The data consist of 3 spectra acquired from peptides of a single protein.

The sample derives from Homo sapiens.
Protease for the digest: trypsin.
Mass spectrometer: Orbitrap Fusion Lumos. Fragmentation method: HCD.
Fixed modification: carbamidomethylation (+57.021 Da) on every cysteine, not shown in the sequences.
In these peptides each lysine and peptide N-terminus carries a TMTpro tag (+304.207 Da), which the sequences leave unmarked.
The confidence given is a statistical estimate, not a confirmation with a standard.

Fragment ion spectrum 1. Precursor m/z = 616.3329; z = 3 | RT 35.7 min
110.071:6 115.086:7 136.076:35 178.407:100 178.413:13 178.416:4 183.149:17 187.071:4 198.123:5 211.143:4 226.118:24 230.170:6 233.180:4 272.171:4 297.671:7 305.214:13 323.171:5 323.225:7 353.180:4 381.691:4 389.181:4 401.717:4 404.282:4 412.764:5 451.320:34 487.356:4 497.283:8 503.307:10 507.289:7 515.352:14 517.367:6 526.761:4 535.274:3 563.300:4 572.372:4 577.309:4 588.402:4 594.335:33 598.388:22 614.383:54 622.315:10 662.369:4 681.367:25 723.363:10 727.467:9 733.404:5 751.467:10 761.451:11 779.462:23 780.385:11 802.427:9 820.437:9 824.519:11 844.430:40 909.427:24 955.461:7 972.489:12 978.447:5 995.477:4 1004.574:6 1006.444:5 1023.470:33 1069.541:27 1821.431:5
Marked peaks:
451.320 → y1 +K
614.383 → y2 +Y
727.467 → y3 +I
824.519 → y4 +P
412.764 → y4++
507.289 → b1 +W[Oxidation]
622.315 → b2 +D
723.363 → b3 +T
780.385 → b4 +G
909.427 → b5 +E
1023.470 → b6 +N
1006.444 → b6-NH3
995.477 → a6
136.076 → imm(Y)
305.214 → tag ion
Matches: {"W[Oxidation]DTGENPIYK": "strong, 90%"}

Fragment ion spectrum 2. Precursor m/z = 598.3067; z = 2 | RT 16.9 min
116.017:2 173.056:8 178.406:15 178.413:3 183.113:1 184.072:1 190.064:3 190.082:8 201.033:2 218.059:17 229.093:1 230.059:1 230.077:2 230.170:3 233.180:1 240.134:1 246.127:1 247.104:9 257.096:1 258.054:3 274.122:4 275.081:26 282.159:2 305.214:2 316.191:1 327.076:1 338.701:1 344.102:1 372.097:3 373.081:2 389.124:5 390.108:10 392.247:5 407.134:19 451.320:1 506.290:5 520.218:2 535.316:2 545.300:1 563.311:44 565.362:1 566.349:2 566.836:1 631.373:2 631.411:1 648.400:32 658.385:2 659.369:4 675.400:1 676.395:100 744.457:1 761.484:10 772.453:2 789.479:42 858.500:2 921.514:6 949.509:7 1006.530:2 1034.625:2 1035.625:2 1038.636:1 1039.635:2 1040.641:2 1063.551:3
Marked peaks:
190.082 → y2 +GN
247.104 → y3 +G
407.134 → y4 +C
520.218 → y5 +I
392.247 → b1 +S
506.290 → b2 +N
563.311 → b3 +G
676.395 → b4 +L
789.479 → b5 +I
949.509 → b6 +C
1006.530 → b7 +G
1063.551 → b8 +G
173.056 → y2-NH3
229.093 → y3-H2O
230.077 → y3-NH3
389.124 → y4-H2O
390.108 → y4-NH3
545.300 → b3-H2O
658.385 → b4-H2O
659.369 → b4-NH3
772.453 → b5-NH3
535.316 → a3
648.400 → a4
761.484 → a5
921.514 → a6
190.064 → CG-CO internal
218.059 → CG internal
246.127 → IC-CO internal
274.122 → IC internal
275.081 → CGG internal
305.214 → tag ion
Matches: {"SNGLICGGN": "very strong, 99%"}

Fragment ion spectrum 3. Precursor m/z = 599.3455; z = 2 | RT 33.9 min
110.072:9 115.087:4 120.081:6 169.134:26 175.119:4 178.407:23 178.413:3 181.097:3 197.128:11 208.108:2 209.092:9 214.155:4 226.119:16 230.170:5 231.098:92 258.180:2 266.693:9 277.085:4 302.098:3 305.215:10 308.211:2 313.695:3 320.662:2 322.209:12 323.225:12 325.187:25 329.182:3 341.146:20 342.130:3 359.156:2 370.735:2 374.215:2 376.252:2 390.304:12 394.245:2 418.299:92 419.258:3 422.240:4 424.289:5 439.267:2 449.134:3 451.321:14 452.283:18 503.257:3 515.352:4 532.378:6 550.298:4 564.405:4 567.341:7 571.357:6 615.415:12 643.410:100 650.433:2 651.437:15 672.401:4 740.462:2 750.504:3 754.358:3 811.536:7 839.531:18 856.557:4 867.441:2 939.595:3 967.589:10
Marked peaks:
231.098 → y2 +PD
359.156 → y3 +Q
418.299 → b1 +L
515.352 → b2 +P
643.410 → b3 +Q
740.462 → b4 +P
839.531 → b5 +V
967.589 → b6 +Q
341.146 → y3-H2O
342.130 → y3-NH3
390.304 → a1
615.415 → a3
811.536 → a5
939.595 → a6
169.134 → PV-CO internal
197.128 → PV internal
226.119 → PQ internal
325.187 → QPV internal
422.240 → PQPV internal
550.298 → PQPVQ internal
305.215 → tag ion
Matches: {"LPQPVQPD": "very strong, 99%"}

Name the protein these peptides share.
Integrin beta-1 (ITGB1, P05556).

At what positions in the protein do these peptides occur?
SNGLICGGN (563-571), LPQPVQPD (679-686), WDTGENPIYK (775-784).

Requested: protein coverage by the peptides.
Sequence coverage: 27/798 residues, 3%.